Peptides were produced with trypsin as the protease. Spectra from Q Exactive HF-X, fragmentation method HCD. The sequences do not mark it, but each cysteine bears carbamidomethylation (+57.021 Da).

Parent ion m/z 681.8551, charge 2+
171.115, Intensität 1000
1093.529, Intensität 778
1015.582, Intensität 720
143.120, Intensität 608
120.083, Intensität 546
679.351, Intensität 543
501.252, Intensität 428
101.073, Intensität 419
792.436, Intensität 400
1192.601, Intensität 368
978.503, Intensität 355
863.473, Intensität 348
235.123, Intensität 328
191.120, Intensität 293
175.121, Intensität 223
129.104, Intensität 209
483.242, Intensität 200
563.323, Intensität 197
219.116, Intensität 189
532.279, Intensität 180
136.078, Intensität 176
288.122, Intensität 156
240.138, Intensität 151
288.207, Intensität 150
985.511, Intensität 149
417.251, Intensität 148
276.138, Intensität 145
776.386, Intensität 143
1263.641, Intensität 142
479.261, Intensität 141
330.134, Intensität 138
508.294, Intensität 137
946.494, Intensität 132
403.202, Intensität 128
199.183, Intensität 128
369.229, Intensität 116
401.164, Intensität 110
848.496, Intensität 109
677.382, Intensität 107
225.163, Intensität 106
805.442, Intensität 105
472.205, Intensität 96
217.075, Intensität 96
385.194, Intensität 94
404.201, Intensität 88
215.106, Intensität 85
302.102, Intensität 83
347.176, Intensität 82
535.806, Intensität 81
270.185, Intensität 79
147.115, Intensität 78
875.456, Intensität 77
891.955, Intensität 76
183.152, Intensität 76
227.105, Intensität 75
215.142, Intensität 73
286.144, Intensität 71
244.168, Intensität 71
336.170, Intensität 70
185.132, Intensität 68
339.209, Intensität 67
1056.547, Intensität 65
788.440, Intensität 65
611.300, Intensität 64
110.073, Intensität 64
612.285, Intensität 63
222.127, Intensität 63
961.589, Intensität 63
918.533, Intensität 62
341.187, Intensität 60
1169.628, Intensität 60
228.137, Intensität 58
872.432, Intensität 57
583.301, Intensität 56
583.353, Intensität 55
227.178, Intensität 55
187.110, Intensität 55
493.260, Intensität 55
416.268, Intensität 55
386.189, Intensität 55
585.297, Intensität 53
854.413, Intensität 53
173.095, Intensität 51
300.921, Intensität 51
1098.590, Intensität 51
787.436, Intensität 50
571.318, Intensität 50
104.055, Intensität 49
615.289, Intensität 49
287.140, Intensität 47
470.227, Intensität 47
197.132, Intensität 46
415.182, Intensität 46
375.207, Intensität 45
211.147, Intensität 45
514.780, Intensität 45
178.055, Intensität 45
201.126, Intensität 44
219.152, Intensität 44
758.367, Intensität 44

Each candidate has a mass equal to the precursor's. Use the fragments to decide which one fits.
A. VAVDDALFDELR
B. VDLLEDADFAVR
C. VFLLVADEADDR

Option A, VAVDDALFDELR. b and y ions matched: 13 for A, 3 for B and 2 for C.

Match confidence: 0.99
Interpreted peaks: Imm-F at 120.083, a2 at 143.120, b2 at 171.115, y1 at 175.121, b3 at 270.185, AVD internal at 286.144, y2 at 288.207, DDA internal at 302.102, VDD internal at 330.134, y3 at 417.251, y4 at 532.279, y5 at 679.351, y6 at 792.436, y7 at 863.473, y8 at 978.503, y9 at 1093.529, y10 at 1192.601, y11 at 1263.641
Looks chimeric with: AFQPLQNFLQR, 2+, precursor 681.38. Ions: b2 at 219.116, b3 at 347.176, y3 at 416.268, y5 at 677.382, y6 at 805.442, y7 at 918.533, b8 at 946.494, y8 at 1015.582